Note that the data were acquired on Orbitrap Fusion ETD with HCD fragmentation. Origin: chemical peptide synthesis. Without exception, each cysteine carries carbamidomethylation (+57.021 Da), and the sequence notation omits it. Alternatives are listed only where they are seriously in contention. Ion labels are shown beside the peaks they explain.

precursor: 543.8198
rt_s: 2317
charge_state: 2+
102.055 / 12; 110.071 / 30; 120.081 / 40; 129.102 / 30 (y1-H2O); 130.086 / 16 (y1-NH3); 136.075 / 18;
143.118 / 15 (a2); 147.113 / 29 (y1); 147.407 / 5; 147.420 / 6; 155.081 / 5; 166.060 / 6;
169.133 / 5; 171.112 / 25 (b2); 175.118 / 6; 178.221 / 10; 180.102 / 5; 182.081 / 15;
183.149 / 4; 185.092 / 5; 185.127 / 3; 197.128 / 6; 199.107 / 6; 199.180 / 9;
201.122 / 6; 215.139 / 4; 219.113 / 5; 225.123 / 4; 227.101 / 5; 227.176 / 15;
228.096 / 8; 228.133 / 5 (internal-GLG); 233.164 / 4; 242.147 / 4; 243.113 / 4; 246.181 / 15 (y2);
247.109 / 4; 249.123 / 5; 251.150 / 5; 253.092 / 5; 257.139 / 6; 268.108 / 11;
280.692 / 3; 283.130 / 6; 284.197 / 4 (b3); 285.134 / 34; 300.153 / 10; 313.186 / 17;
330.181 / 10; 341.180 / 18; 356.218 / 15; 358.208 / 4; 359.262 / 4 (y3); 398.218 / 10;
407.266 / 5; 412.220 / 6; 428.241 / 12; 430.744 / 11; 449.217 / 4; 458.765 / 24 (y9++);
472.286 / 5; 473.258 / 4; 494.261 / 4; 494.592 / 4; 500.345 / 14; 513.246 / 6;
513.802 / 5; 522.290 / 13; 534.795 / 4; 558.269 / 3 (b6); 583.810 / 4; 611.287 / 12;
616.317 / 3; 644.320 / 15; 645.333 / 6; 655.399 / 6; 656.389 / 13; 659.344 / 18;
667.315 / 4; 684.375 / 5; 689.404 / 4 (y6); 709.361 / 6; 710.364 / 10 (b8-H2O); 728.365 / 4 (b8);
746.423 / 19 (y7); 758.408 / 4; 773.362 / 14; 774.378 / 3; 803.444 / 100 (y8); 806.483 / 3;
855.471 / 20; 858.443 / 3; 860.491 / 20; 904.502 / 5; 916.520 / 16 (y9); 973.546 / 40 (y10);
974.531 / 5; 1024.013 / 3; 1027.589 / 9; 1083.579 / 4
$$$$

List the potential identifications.
LGLGGCGLIVK (prob. 99%)

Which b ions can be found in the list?
b2, b3, b6 and b8.

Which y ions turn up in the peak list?
y1, y2, y3, y6, y7, y8, y9 and y10.

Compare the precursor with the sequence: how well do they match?
The deviation from the calculated m/z of 543.8206 is -1.5 ppm.

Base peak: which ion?
Ion: y8. m/z: 803.444. Corresponds to the last 8 residues (GGCGLIVK), charge 1+.